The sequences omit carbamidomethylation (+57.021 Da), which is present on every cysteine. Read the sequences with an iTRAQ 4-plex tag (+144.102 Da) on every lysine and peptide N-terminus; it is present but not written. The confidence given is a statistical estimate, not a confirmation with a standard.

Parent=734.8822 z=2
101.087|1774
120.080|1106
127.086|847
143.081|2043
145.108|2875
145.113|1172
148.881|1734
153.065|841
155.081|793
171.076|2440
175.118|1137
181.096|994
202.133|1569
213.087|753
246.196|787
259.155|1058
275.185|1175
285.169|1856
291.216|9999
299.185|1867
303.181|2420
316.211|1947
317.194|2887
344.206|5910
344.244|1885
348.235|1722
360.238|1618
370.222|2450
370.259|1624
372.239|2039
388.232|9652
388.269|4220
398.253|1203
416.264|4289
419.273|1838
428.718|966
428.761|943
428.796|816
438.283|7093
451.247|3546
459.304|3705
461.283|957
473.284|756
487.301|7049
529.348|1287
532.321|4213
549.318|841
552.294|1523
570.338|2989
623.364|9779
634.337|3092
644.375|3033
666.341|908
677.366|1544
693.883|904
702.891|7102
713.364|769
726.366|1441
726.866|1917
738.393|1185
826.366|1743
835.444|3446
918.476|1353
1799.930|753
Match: ATAVM[Oxidation]PDGQFK
Match confidence: 99%
Next best: none
Chemical formula: C59[13C]6H105N15[15N]2O19S
Calculated monoisotopic mass: 1467.7635 Da
Mass error: -9.3 ppm
Matched intensity: 51%
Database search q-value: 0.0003
Precursor neutral mass: 1467.750 Da
Annotation:
120.080 → F immonium
145.108 → whole tag
213.087 → int. PD
291.216 → y1
299.185 → b2-H2O
317.194 → b2
360.238 → a3
370.222 → b3-H2O
388.232 → b3
438.283 → y2
459.304 → a4
487.301 → b4
549.318 → y3-NH3
570.338 → b5-CH4SO
623.364 → y4
634.337 → b5
702.891 → prec-CH4SO++
738.393 → y5
835.444 → y6
918.476 → y7-CH4SO

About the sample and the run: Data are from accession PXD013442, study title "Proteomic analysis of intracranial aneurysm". Species: Homo sapiens. Proteins were proteolysed with trypsin. Acquired on LTQ Orbitrap with HCD.